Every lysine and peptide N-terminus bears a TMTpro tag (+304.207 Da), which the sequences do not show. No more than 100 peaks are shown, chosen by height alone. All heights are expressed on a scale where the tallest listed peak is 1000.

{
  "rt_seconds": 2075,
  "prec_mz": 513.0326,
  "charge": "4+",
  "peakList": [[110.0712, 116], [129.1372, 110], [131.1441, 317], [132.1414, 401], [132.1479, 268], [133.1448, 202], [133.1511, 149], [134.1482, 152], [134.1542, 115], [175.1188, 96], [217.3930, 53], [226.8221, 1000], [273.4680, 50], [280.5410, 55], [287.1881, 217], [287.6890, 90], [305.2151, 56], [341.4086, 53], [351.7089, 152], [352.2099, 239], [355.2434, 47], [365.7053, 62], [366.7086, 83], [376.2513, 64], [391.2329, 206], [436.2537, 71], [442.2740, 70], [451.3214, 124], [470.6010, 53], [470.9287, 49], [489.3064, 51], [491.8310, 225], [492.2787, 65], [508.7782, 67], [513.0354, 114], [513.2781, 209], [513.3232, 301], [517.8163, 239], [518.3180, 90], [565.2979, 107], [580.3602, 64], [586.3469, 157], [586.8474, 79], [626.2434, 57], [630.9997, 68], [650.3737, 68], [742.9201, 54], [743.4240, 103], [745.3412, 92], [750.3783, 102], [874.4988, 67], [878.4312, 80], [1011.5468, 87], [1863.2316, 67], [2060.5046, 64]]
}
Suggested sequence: MEGQQHGEQLKR
Est. probability: 0.99
Modified residues: only the fixed ones; Elemental formula: C74[13C]14H147N23[15N]4O26S; Mass error: -3.4 ppm; Cleavages seen: 7 of 11; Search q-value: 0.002; Measured neutral mass: 2048.101 Da; Residues whose order the peaks leave open: G3-Q4, E8-K11
Ion assignments: 175.1188 y1, 489.3064 y5^2, 517.8163 y6^2, 586.3469 y7^2, 391.2329 y7^3, 650.3737 y8^2, 742.9201 y10^2, 436.2537 b1, 565.2979 b2, 750.3783 b4, 878.4312 b5, 508.7782 precursor-NH3^4, 513.0354 precursor^4, 110.0712 H immonium, 305.2151 whole tag, 129.1372 reporter ion, 131.1441 reporter ion, 132.1414 reporter ion, 132.1479 reporter ion, 133.1448 reporter ion, 133.1511 reporter ion, 134.1482 reporter ion, 134.1542 reporter ion, 518.3180 y6^2+i, 586.8474 y7^2+i

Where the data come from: Peptides were generated by digestion with trypsin. Instrument of acquisition: Orbitrap Fusion Lumos.